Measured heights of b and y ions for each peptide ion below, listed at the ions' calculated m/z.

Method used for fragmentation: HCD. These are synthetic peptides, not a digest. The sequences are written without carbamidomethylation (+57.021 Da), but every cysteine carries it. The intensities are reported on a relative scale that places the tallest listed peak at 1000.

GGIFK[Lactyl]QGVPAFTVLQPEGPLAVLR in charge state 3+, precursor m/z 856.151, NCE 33
175.119 (Intensität 49) "y(1)"
228.134 (Intensität 39) "b(3)"
288.203 (Intensität 22) "y(2)"
334.726 (Intensität 10) "y(6) 2+"
375.203 (Intensität 17) "b(4)"
387.271 (Intensität 21) "y(3)"
430.237 (Intensität 7) "b(8) 2+"
458.309 (Intensität 26) "y(4)"
476.285 (Intensität 112) "y(9) 2+"
478.764 (Intensität 8) "b(9) 2+"
571.393 (Intensität 6) "y(5)"
575.319 (Intensität 66) "b(5)"
638.340 (Intensität 11) "b(12) 2+"
668.445 (Intensität 41) "y(6)"
703.377 (Intensität 32) "b(6)"
725.467 (Intensität 204) "y(7)"
760.399 (Intensität 20) "b(7)"
854.493 (Intensität 72) "y(16) 2+"
854.509 (Intensität 72) "y(8)"
859.467 (Intensität 203) "b(8)"
921.493 (Intensität 7) "b(17) 2+"
951.562 (Intensität 1000) "y(9)"
956.520 (Intensität 8) "b(9)"
1027.557 (Intensität 47) "b(10)"
1079.621 (Intensität 161) "y(10)"
1174.625 (Intensität 29) "b(11)"
1192.705 (Intensität 88) "y(11)"
1275.673 (Intensität 46) "b(12)"
1291.773 (Intensität 11) "y(12)"
1374.742 (Intensität 13) "b(13)"
1392.821 (Intensität 10) "y(13)"

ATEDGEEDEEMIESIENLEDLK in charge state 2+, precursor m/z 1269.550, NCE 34
147.113 (Intensität 294) "y(1)"
173.092 (Intensität 302) "b(2)"
260.197 (Intensität 815) "y(2)"
302.135 (Intensität 81) "b(3)"
375.224 (Intensität 618) "y(3)"
417.162 (Intensität 206) "b(4)"
474.183 (Intensität 125) "b(5)"
504.266 (Intensität 750) "y(4)"
603.226 (Intensität 135) "b(6)"
617.350 (Intensität 601) "y(5)"
731.393 (Intensität 787) "y(6)"
732.268 (Intensität 118) "b(7)"
847.295 (Intensität 148) "b(8)"
860.436 (Intensität 889) "y(7)"
973.520 (Intensität 403) "y(8)"
976.338 (Intensität 147) "b(9)"
1060.552 (Intensität 849) "y(9)"
1105.380 (Intensität 174) "b(10)"
1189.595 (Intensität 1000) "y(10)"
1236.421 (Intensität 107) "b(11)"
1302.679 (Intensität 734) "y(11)"
1433.719 (Intensität 407) "y(12)"
1562.762 (Intensität 198) "y(13)"
1806.831 (Intensität 196) "y(15)"
1935.874 (Intensität 81) "y(16)"

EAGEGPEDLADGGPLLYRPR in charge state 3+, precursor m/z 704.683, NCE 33
175.119 (Intensität 164) "y(1)"
201.087 (Intensität 71) "b(2)"
258.108 (Intensität 67) "b(3)"
272.172 (Intensität 83) "y(2)"
486.293 (Intensität 17) "y(8) 2+"
514.804 (Intensität 792) "y(9) 2+"
572.317 (Intensität 219) "y(10) 2+"
591.336 (Intensität 21) "y(4)"
607.836 (Intensität 466) "y(11) 2+"
664.378 (Intensität 589) "y(12) 2+"
721.891 (Intensität 452) "y(13) 2+"
786.412 (Intensität 267) "y(14) 2+"
834.939 (Intensität 613) "y(15) 2+"
863.450 (Intensität 1000) "y(16) 2+"
927.971 (Intensität 100) "y(17) 2+"
956.482 (Intensität 358) "y(18) 2+"
992.000 (Intensität 39) "y(19) 2+"
1028.600 (Intensität 151) "y(9)"
1143.627 (Intensität 21) "y(10)"
1214.664 (Intensität 19) "y(11)"

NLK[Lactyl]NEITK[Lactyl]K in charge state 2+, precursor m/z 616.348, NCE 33
147.113 (Intensität 333) "y(1)"
228.134 (Intensität 249) "b(2)"
347.229 (Intensität 514) "y(2)"
428.250 (Intensität 404) "b(3)"
448.277 (Intensität 647) "y(3)"
502.785 (Intensität 119) "y(7) 2+"
542.293 (Intensität 16) "b(4)"
559.327 (Intensität 49) "y(8) 2+"
561.361 (Intensität 309) "y(4)"
671.336 (Intensität 68) "b(5)"
690.403 (Intensität 275) "y(5)"
804.446 (Intensität 1000) "y(6)"
885.468 (Intensität 14) "b(7)"
1004.562 (Intensität 979) "y(7)"
1117.646 (Intensität 22) "y(8)"

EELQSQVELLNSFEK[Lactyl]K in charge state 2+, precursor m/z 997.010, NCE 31
147.113 (Intensität 232) "y(1)"
259.092 (Intensität 1000) "b(2)"
347.229 (Intensität 648) "y(2)"
372.177 (Intensität 368) "b(3)"
476.271 (Intensität 278) "y(3)"
500.235 (Intensität 205) "b(4)"
525.795 (Intensität 5) "y(8) 2+"
587.267 (Intensität 172) "b(5)"
623.340 (Intensität 245) "y(4)"
710.372 (Intensität 423) "y(5)"
715.326 (Intensität 69) "b(6)"
747.396 (Intensität 15) "y(12) 2+"
811.425 (Intensität 14) "y(13) 2+"
814.394 (Intensität 67) "b(7)"
824.415 (Intensität 686) "y(6)"
932.489 (Intensität 11) "y(15) 2+"
937.499 (Intensität 585) "y(7)"
943.437 (Intensität 47) "b(8)"
1050.583 (Intensität 411) "y(8)"
1056.521 (Intensität 10) "b(9)"
1169.605 (Intensität 39) "b(10)"
1179.626 (Intensität 699) "y(9)"
1278.694 (Intensität 390) "y(10)"
1370.680 (Intensität 4) "b(12)"
1406.753 (Intensität 123) "y(11)"
1493.785 (Intensität 432) "y(12)"
1621.843 (Intensität 24) "y(13)"
1846.907 (Intensität 2) "b(15)"

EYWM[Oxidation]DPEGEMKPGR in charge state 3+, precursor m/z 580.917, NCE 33
175.119 (Intensität 442) "y(1)"
232.140 (Intensität 55) "y(2)"
293.113 (Intensität 102) "b(2)"
294.668 (Intensität 50) "y(5) 2+"
329.193 (Intensität 758) "y(3)"
387.700 (Intensität 131) "y(7) 2+"
452.221 (Intensität 60) "y(8) 2+"
457.288 (Intensität 150) "y(4)"
479.193 (Intensität 32) "b(3)"
500.748 (Intensität 1000) "y(9) 2+"
558.261 (Intensität 274) "y(10) 2+"
588.329 (Intensität 208) "y(5)"
631.779 (Intensität 309) "y(11) 2+"
717.371 (Intensität 42) "y(6)"
724.818 (Intensität 178) "y(12) 2+"
774.393 (Intensität 297) "y(7)"
903.435 (Intensität 99) "y(8)"
1000.488 (Intensität 376) "y(9)"
1115.515 (Intensität 96) "y(10)"

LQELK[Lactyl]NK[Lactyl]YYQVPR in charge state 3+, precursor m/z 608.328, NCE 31
136.589 (Intensität 6) "y(2) 2+"
175.119 (Intensität 214) "y(1)"
186.124 (Intensität 12) "y(3) 2+"
242.150 (Intensität 300) "b(2)"
272.172 (Intensität 365) "y(2)"
331.685 (Intensität 79) "y(5) 2+"
371.193 (Intensität 833) "b(3)"
413.216 (Intensität 34) "y(6) 2+"
484.277 (Intensität 70) "b(4)"
499.299 (Intensität 463) "y(4)"
499.779 (Intensität 359) "b(7) 2+"
513.274 (Intensität 19) "y(7) 2+"
662.362 (Intensität 1000) "y(5)"
670.354 (Intensität 62) "y(9) 2+"
684.393 (Intensität 62) "b(5)"
798.436 (Intensität 149) "b(6)"
825.425 (Intensität 560) "y(6)"
998.552 (Intensität 115) "b(7)"
1025.542 (Intensität 39) "y(7)"
1139.584 (Intensität 46) "y(8)"
1339.700 (Intensität 6) "y(9)"
1452.785 (Intensität 10) "y(10)"

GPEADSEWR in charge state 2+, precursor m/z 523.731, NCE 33
155.081 (Intensität 699) "b(2)"
175.119 (Intensität 301) "y(1)"
284.124 (Intensität 328) "b(3)"
355.161 (Intensität 71) "b(4)"
361.198 (Intensität 417) "y(2)"
470.188 (Intensität 26) "b(5)"
490.241 (Intensität 79) "y(3)"
495.220 (Intensität 191) "y(8) 2+"
557.220 (Intensität 8) "b(6)"
577.273 (Intensität 573) "y(4)"
692.300 (Intensität 687) "y(5)"
763.337 (Intensität 1000) "y(6)"
892.380 (Intensität 868) "y(7)"